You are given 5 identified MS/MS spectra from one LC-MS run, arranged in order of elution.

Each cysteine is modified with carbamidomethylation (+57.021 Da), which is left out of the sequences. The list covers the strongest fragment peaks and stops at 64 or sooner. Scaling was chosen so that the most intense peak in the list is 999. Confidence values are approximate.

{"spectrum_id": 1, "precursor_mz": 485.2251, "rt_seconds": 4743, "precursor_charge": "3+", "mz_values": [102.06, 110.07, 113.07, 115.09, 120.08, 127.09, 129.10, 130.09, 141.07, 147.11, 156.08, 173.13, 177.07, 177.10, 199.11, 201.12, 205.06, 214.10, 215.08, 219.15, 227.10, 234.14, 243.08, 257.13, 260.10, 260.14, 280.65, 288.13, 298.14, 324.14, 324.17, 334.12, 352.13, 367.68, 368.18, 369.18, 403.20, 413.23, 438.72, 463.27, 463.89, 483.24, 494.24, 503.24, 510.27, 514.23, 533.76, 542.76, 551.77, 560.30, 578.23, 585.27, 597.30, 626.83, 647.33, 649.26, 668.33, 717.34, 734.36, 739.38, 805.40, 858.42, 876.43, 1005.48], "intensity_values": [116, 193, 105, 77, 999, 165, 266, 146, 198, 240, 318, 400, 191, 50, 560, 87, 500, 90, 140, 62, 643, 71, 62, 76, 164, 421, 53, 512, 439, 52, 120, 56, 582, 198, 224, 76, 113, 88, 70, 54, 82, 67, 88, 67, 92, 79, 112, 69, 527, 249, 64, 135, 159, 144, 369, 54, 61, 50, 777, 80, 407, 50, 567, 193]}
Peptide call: M[Oxidation]GFPEAASSFRTH
Posterior probability: 0.99
Other possibilities: none close
Cleavages seen: 11 of 12
Organism: Homo sapiens
Marked peaks:
y1: 156.08
y2: 257.13
y3: 413.23
y4: 560.30
y4++: 280.65
y5: 647.33
y5++: 324.17
y6: 734.36
y6++: 367.68
y7: 805.40
y7++: 403.20
y8: 876.43
y8++: 438.72
y9: 1005.48
y9++: 503.24
y10++: 551.77
y10+++: 368.18
b2: 205.06
b3: 352.13
b5: 578.23
b6: 649.26
y8-H2O: 858.42
y9-H2O++: 494.24
y10-H2O++: 542.76
b2-CH4SO: 141.07
b3-CH4SO: 288.13
b3-H2O: 334.12
b5-CH4SO: 514.23
b6-CH4SO: 585.27
a2: 177.07
a3: 324.14
precursor-CH4SO+++: 463.89
int. PE-CO: 199.11
int. PE: 227.10
int. PEA: 298.14
int. PEAA: 369.18
immonium E: 102.06
immonium H: 110.07
immonium F: 120.08

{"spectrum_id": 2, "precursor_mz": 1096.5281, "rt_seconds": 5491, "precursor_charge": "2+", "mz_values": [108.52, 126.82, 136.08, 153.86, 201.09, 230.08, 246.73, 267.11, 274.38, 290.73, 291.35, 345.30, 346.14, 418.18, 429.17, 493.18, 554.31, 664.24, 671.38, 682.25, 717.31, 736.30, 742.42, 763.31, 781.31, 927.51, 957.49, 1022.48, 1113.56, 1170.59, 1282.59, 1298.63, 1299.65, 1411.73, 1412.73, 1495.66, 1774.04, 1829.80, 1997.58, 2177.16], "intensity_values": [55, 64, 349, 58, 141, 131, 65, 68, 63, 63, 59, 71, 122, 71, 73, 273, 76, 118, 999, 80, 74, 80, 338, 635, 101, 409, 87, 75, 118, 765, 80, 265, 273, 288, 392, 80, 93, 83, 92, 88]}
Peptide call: EAYM[Oxidation]GNVLQGGEGQAPTRQAV
Posterior probability: 0.90
Other possibilities: none close
Cleavages seen: 9 of 20
Organism: Homo sapiens
Marked peaks:
y6: 671.38
y7: 742.42
y9: 927.51
y11: 1113.56
y12: 1170.59
y13: 1298.63
y14: 1411.73
b2: 201.09
b6: 682.25
b7: 781.31
b9: 1022.48
b3-H2O: 346.14
b4-H2O: 493.18
b6-H2O: 664.24
b7-H2O: 763.31
int. M[Oxidation]GNV: 418.18
immonium Y: 136.08
y14 isotope: 1412.73

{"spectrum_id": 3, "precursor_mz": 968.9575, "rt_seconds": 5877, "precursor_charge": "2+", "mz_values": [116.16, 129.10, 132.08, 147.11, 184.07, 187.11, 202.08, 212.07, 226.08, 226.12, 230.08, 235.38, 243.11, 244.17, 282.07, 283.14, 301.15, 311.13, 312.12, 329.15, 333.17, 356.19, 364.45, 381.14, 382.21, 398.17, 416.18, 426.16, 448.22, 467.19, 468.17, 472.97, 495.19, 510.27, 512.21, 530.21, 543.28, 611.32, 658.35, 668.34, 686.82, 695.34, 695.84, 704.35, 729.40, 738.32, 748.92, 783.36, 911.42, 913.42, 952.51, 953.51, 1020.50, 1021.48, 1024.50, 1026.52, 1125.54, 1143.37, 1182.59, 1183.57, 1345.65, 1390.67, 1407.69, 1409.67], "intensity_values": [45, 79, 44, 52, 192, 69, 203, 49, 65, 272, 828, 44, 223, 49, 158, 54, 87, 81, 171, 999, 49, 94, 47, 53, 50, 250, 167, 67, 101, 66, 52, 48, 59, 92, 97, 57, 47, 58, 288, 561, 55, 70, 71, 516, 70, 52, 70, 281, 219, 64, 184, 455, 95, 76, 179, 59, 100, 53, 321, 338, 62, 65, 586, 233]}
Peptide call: NDVSNPQGTLQDGTSRFT
Posterior probability: 0.99
Other possibilities: none close
Cleavages seen: 12 of 17
Organism: Homo sapiens
Marked peaks:
y4: 510.27
y5: 611.32
y6: 668.34
y7: 783.36
y8: 911.42
y9: 1024.50
y10: 1125.54
y11: 1182.59
y13: 1407.69
y13++: 704.35
b2: 230.08
b3: 329.15
b4: 416.18
b5: 530.21
y13-NH3: 1390.67
y13-H2O++: 695.34
y13-NH3++: 695.84
b2-H2O: 212.07
b3-H2O: 311.13
b3-NH3: 312.12
b4-H2O: 398.17
b5-H2O: 512.21
b7-NH3: 738.32
a2: 202.08
a3: 301.15
int. VS: 187.11
int. PQ: 226.12

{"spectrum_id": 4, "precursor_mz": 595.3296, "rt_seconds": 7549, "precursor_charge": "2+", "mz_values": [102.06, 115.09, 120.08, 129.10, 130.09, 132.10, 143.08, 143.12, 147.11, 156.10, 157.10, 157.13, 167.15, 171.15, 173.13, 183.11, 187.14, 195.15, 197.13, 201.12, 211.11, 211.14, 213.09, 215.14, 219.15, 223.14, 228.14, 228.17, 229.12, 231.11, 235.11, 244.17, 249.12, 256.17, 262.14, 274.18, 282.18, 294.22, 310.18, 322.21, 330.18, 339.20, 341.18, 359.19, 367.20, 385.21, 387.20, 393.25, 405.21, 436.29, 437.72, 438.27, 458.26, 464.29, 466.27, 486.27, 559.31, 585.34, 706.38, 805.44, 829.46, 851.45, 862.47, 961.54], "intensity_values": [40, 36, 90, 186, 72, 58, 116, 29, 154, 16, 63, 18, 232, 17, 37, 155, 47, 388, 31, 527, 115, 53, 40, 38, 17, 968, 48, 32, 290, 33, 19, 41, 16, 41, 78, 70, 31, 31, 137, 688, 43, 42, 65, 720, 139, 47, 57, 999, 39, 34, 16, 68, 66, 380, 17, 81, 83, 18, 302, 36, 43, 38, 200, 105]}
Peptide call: EVVGVFTVPDK
Posterior probability: 0.99
Other possibilities: none close
Cleavages seen: 9 of 10
Organism: Homo sapiens
Marked peaks:
y1: 147.11
y2: 262.14
y3: 359.19
y4: 458.26
y5: 559.31
y6: 706.38
y7: 805.44
y8: 862.47
y9: 961.54
b2: 229.12
b4: 385.21
y1-H2O: 129.10
y1-NH3: 130.09
y3-H2O: 341.18
b2-H2O: 211.11
b3-H2O: 310.18
b4-H2O: 367.20
b5-H2O: 466.27
a1: 102.06
a2: 201.12
int. VVG: 256.17
int. GVFT: 405.21
immonium F: 120.08

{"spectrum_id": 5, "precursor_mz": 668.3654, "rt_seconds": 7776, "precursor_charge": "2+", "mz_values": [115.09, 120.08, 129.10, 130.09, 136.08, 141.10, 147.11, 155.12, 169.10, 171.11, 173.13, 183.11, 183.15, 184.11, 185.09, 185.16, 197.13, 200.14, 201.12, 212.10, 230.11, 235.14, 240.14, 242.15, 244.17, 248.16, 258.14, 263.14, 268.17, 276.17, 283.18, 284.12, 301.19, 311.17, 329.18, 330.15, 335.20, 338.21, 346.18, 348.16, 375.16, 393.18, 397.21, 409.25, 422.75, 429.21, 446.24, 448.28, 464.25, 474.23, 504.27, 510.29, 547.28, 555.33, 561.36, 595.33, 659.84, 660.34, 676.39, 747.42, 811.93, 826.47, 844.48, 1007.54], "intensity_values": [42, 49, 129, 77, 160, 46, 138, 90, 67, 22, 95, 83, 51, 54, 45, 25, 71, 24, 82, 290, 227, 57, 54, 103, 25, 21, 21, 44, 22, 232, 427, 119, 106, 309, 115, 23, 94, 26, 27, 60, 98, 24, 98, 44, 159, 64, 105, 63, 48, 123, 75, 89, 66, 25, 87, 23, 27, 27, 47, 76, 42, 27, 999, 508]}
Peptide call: AGTVYPADLLSTK
Posterior probability: 0.99
Other possibilities: none close
Cleavages seen: 10 of 12
Organism: Homo sapiens
Marked peaks:
y1: 147.11
y2: 248.16
y3: 335.20
y4: 448.28
y5: 561.36
y6: 676.39
y7: 747.42
y8: 844.48
y8++: 422.75
y9: 1007.54
y9++: 504.27
b3: 230.11
b4: 329.18
b7: 660.34
y1-H2O: 129.10
y1-NH3: 130.09
y8-H2O: 826.47
y11-H2O++: 595.33
b3-H2O: 212.10
b4-H2O: 311.17
b5-H2O: 474.23
a4: 301.19
int. PA-CO: 141.10
int. PA: 169.10
int. TV-CO: 173.13
int. TV-H2O: 183.11
int. TV: 201.12
int. VY-CO: 235.14
int. GTV-H2O: 240.14
int. GTV: 258.14
int. VY: 263.14
int. PAD: 284.12
int. PADL: 397.21
int. PADLL: 510.29
immonium Y: 136.08

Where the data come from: In terms of species, the sample is from Homo sapiens. The fragments were produced by HCD.